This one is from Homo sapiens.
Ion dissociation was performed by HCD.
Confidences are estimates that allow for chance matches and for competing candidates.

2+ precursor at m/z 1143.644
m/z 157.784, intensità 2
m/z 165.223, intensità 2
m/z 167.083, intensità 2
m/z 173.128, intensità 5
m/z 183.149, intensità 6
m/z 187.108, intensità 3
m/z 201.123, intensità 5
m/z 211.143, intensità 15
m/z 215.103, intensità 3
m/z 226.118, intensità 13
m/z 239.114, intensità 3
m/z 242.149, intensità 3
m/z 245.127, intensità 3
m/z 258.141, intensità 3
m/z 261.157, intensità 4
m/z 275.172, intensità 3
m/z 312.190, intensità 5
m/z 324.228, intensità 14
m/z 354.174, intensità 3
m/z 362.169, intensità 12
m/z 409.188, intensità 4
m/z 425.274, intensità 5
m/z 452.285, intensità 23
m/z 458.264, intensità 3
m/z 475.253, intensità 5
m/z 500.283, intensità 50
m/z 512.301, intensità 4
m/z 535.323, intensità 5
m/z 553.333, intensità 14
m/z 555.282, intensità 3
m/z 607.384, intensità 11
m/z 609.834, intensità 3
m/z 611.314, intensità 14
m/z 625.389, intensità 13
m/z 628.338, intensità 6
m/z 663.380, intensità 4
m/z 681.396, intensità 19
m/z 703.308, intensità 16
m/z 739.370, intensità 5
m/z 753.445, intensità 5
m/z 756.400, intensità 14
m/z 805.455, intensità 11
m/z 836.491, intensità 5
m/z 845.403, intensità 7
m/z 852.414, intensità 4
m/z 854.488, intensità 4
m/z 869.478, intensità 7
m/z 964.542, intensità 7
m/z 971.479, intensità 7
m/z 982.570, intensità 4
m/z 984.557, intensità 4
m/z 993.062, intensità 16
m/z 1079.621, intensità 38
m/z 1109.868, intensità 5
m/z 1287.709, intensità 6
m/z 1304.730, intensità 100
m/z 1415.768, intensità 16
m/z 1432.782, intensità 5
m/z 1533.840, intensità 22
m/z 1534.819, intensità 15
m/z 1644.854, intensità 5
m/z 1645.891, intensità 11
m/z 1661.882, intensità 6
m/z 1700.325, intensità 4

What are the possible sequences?
SITPLLQTQPQPLLQQPQQK 99%

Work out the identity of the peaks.
a2: 173.128
PL-28 internal: 183.149
b2: 201.123
PL internal: 211.143
QP internal: 226.118
LQ internal: 242.149
y2-17: 258.141
y2: 275.172
ITP internal: 312.190
PLL internal: 324.228
QPQ internal: 354.174
ITPL internal: 425.274
PLLQ internal: 452.285
y4: 500.283
b5: 512.301
PLLQT internal: 553.333
b6-18: 607.384
y5-17: 611.314
b6: 625.389
y5: 628.338
PLLQTQ internal: 681.396
y6-17: 739.370
b7: 753.445
y6: 756.400
b8-18: 836.491
b8: 854.488
y7: 869.478
b9-18: 964.542
b9: 982.570
y17-17^2: 984.557
y17^2: 993.062
b10: 1079.621
b12-17: 1287.709
b12: 1304.730
y12-17: 1415.768
y12: 1432.782
y13: 1533.840
y14-17: 1644.854
y14: 1661.882

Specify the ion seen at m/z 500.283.
The peak at m/z 500.283 is y4: the last 4 residues (PQQK), charge 1+.

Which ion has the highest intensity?
m/z 1304.730 is identified as b12, representing the first 12 residues (SITPLLQTQPQP), charge 1+.